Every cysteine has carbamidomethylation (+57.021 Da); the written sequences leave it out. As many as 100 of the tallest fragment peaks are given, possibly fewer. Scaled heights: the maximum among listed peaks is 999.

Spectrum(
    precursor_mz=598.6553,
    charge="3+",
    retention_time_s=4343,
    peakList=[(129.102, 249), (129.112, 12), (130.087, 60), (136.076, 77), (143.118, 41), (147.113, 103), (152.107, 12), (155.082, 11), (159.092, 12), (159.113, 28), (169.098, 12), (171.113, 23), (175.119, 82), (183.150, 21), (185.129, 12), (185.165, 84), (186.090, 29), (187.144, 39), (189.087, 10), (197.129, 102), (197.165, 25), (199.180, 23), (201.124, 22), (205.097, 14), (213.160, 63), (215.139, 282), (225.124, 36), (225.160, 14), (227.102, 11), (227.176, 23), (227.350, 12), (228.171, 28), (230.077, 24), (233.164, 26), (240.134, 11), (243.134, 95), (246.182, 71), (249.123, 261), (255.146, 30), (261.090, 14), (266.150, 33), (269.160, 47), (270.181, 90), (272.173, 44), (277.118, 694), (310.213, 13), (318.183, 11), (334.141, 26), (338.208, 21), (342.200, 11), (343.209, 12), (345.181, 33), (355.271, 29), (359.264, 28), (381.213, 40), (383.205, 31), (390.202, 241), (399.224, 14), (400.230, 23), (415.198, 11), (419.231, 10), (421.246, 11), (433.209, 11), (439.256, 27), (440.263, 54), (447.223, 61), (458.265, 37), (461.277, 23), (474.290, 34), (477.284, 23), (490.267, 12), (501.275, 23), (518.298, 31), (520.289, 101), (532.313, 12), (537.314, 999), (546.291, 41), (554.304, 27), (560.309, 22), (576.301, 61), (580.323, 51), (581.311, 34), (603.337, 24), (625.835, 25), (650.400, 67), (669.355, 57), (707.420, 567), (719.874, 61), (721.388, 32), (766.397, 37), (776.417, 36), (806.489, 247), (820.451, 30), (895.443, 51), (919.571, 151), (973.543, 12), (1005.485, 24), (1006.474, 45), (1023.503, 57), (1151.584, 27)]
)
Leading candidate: ELLTSVKQEYEDIVK
Match confidence: near certain
Mods: none
Calculated monoisotopic mass: 1792.9458 Da
Intensity explained: 24%
Bonds covered: 13 of 14
Organism: Myxococcus xanthus
Observed mass: 1792.944 Da
Fragment assignments: 129.102 [y1-H2O+], 130.087 [y1-NH3+], 136.076 [imm. Y], 147.113 [y1+], 215.139 [a2+], 225.124 [b2-H2O+], 228.171 [y2-H2O+], 243.134 [b2+], 246.182 [y2+], 338.208 [b3-H2O+], 359.264 [y3+], 439.256 [b4-H2O+], 474.290 [y4+], 576.301 [y9++], 603.337 [y5+], 625.835 [y10++], 669.355 [y11++], 719.874 [y12++], 766.397 [y6+], 776.417 [y13++], 895.443 [y7+], 1005.485 [y8-H2O+], 1006.474 [y8-NH3+], 1023.503 [y8+], 1151.584 [y9+]
Probably mixed in: FELVGIPPAPR, charge 2, m/z 598.35; its peaks: 175.119 [y1+], 272.173 [y2+], 277.118 [b2+], 343.209 [y3+], 390.202 [b3+], 440.263 [y4+], 537.314 [y5+], 546.291 [b5+], 650.400 [y6+], 707.420 [y7+], 806.489 [y8+], 919.571 [y9+]

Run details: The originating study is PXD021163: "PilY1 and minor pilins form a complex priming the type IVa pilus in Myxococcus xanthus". Organism of origin: Myxococcus xanthus DK 1622. The sample: strain: DK1622 derivative. Proteins were proteolysed with trypsin. The peptides were measured on Q Exactive.